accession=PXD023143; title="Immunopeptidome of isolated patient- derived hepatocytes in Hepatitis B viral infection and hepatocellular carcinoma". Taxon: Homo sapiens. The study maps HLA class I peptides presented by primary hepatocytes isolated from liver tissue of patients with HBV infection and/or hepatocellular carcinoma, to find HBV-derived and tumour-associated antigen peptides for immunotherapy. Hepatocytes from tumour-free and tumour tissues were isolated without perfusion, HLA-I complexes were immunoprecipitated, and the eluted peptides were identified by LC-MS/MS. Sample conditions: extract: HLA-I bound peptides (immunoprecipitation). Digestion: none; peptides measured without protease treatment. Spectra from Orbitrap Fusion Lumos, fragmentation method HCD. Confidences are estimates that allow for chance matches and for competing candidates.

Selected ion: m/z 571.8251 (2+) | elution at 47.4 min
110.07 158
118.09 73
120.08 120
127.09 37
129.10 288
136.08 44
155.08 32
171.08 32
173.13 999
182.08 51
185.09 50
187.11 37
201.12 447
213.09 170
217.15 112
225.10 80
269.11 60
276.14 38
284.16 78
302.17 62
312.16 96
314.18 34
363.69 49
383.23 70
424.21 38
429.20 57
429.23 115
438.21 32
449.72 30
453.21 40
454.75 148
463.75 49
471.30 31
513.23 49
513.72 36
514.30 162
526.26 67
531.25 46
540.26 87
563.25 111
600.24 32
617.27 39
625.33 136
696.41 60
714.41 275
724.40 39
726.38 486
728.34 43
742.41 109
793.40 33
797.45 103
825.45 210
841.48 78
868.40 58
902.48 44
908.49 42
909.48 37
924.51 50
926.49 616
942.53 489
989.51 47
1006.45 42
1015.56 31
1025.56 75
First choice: TVTVKGQPDVV (0.99)
Monoisotopic mass: 1141.6343 Da; Mass error: +1.2 ppm; Matched intensity: 59%; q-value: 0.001; From protein: Acetyl-CoA acetyltransferase, mitochondrial (ACAT1, P24752); Position in protein: 239-249; Organism: Homo sapiens; Measured neutral mass: 1141.636 Da; Order not fixed by the main ion series: T1-V2, K5-Q7, P8-D9
Fragment annotation:
110.07 158 n/a
118.09 73 y1
120.08 120 n/a
127.09 37 n/a
129.10 288 n/a
136.08 44 n/a
155.08 32 n/a
171.08 32 n/a
173.13 999 a2
182.08 51 n/a
185.09 50 internal PD-CO
187.11 37 n/a
201.12 447 b2
213.09 170 internal PD
217.15 112 y2
225.10 80 n/a
269.11 60 n/a
276.14 38 n/a
284.16 78 b3-H2O
302.17 62 b3
312.16 96 internal PDV
314.18 34 internal KGQ
363.69 49 n/a
383.23 70 b4-H2O
424.21 38 n/a
429.20 57 n/a
429.23 115 y4
438.21 32 n/a
449.72 30 n/a
453.21 40 n/a
454.75 148 b9-H2O^2+
463.75 49 b9^2+
471.30 31 n/a
513.23 49 n/a
513.72 36 n/a
514.30 162 n/a
526.26 67 n/a
531.25 46 n/a
540.26 87 y5-NH3
563.25 111 n/a
600.24 32 n/a
617.27 39 n/a
625.33 136 n/a
696.41 60 b7-H2O
714.41 275 b7
724.40 39 y7-H2O
726.38 486 n/a
728.34 43 n/a
742.41 109 y7
793.40 33 n/a
797.45 103 n/a
825.45 210 n/a
841.48 78 y8
868.40 58 n/a
902.48 44 n/a
908.49 42 b9-H2O
909.48 37 n/a
924.51 50 y9-H2O
926.49 616 b9
942.53 489 y9
989.51 47 n/a
1006.45 42 n/a
1015.56 31 n/a
1025.56 75 b10
Probable second peptide in the scan: HSLDM(+15.99)KFSY/2 at m/z 572.26, with 182.08 [y1], 225.10 [b2], 269.11 [y2], 453.21 [b4], 600.24 [b5], 728.34 [b6], 1006.45 [y8]